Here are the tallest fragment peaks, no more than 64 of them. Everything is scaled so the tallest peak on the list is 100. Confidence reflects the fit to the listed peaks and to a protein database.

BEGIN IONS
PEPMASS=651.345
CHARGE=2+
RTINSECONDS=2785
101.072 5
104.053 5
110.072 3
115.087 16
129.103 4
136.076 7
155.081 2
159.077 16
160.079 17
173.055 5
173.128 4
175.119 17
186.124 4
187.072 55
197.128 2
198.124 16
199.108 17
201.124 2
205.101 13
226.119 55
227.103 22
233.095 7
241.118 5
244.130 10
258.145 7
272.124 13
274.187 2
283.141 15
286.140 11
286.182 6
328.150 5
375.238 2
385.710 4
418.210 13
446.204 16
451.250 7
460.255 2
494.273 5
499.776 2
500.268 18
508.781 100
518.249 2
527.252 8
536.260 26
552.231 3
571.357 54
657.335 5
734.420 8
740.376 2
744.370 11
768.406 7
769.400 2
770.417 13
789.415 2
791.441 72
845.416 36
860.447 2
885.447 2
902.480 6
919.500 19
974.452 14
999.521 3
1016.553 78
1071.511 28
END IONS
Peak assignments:
- y1 +R, 175.12
- y2 +V, 274.19
- y3 +T, 375.24
- y5 +PV, 571.36
- y6 +Y, 734.42
- y7 +G, 791.44
- y8 +Q, 919.50
- y8++, 460.26
- y9 +P, 1016.55
- y9++, 508.78
- b2 +DA, 187.07
- b3 +V, 286.14
- y8-NH3, 902.48
- y8-H2O++, 451.25
- y9-NH3, 999.52
- y9-H2O++, 499.78
- y9-NH3++, 500.27
- a2, 159.08
- a3, 258.15
- int. VT-CO, 173.13
- int. VP, 197.13
- int. PQ-CO, 198.12
- int. VT, 201.12
- int. PQ, 226.12
- int. PQG, 283.14
- int. PQGY, 446.20
- Q immonium, 101.07
- Y immonium, 136.08
Likeliest peptide: DAVPQGYPVTVR (very high)
PTMs: none
Molecular formula: C58H92N16O18
Monoisotopic mass: 1300.6776 Da
Explained intensity: 64%
Probably co-isolated: MTPETSYFATR/2 at m/z 652.30, with b2 233.10, y4 494.27, y5 657.34, y6 744.37, y7 845.42, y8 974.45, y9 1071.51

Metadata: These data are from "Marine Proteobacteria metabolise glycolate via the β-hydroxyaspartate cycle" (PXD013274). Sample: Paracoccus denitrificans PD1222. Recorded for this sample: strain: PD1222; material: cells; time: mid-exponential phase; extract: SDS lysate, tryptic peptides (SP3). Protease for the digest: trypsin. Mass spectrometer: Q Exactive.